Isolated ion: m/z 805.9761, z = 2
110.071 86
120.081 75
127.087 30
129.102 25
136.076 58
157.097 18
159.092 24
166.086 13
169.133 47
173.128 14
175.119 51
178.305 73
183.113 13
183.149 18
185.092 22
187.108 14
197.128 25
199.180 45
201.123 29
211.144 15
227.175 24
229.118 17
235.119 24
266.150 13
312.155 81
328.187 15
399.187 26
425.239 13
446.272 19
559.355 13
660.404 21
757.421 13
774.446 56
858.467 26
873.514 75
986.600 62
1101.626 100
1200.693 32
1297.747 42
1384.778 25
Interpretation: LLSPVDIVNTLGLTR
Conf.: 99%
Modifications: none; Calculated mass: 1609.9403 Da; Precursor error: -1.7 ppm; Share of listed intensity explained: 65%; Bond coverage: 11 of 14; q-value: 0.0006; From protein: Hyaluronidase (O3P69_016102, A0AAW0TBH8); Position in protein: 375-389; Organism: Scylla paramamosain
Labelled peaks:
m/z 175.119: y1
m/z 446.272: y4
m/z 559.355: y5
m/z 660.404: y6
m/z 774.446: y7
m/z 873.514: y8
m/z 986.600: y9
m/z 1101.626: y10
m/z 1200.693: y11
m/z 1297.747: y12
m/z 1384.778: y13
m/z 227.175: b2
m/z 757.421: y7-NH3
m/z 199.180: a2
m/z 157.097: internal SP-CO
m/z 169.133: internal PV-CO
m/z 173.128: internal LS-CO
m/z 183.113: internal LS-H2O
m/z 185.092: internal SP
m/z 197.128: internal PV
m/z 201.123: internal LS
m/z 229.118: internal DI
m/z 312.155: internal PVD
m/z 328.187: internal VDI
m/z 399.187: internal SPVD
m/z 425.239: internal PVDI

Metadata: Sample origin: Scylla paramamosain. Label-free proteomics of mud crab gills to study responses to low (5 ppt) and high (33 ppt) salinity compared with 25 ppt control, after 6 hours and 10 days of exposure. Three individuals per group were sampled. The enzyme used for digestion was trypsin. Run on Orbitrap Fusion Lumos, fragmented with HCD.